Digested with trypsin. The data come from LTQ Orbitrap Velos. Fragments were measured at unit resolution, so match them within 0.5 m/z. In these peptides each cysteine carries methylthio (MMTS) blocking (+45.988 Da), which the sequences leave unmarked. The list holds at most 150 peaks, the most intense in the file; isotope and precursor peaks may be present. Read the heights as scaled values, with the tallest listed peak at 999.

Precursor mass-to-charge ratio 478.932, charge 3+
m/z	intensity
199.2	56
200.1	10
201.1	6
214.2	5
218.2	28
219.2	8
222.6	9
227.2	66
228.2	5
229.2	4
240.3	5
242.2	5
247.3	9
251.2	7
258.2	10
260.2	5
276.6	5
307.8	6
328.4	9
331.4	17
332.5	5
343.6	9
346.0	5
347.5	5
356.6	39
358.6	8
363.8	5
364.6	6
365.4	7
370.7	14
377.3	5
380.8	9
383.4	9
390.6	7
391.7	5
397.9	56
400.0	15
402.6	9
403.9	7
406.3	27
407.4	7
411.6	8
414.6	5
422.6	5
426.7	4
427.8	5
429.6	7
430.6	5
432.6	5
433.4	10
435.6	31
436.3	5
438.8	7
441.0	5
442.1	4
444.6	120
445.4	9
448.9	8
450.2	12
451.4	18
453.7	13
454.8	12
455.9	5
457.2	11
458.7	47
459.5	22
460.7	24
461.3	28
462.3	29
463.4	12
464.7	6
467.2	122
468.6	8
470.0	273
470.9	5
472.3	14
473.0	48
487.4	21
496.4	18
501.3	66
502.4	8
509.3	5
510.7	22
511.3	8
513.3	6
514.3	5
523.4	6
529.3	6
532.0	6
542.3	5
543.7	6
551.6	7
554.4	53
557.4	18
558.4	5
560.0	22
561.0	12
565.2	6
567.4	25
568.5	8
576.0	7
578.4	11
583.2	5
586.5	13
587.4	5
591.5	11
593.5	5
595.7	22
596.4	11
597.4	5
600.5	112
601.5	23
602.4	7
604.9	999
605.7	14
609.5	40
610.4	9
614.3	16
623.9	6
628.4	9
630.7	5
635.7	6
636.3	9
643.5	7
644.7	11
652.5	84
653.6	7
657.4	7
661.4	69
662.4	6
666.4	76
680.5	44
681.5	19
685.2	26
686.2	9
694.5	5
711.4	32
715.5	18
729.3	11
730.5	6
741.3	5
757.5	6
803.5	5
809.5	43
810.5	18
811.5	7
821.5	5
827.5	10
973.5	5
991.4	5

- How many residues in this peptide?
  Peptide length = 13 residues.

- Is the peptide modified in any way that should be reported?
  None.

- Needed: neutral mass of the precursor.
  Computed: 1433.774 Da. Method: (m/z − 1.00728) × 3.

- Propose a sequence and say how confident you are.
  1. LLTSYKDLGPEAK | almost certain, 99%

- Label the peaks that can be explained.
  y(2) at 218.2, y(5) at 501.3, y(9)++ at 510.7, y(10)++ at 554.4, y(11)++ at 604.9, y(12)++ at 661.4, b(2) at 227.2, b(11)++ at 609.5, y(7)-H2O at 711.4, y(12)-H2O++ at 652.5, b(11)-H2O++ at 600.5, a(2) at 199.2, y(5) iso1 at 502.4

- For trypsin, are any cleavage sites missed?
  1, on the C-terminal side of K6.

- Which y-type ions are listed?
  y2, y5, y9, y10, y11 and y12.

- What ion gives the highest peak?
  It is y(11)++ at m/z 604.9: the last 11 residues (TSYKDLGPEAK), charge 2+.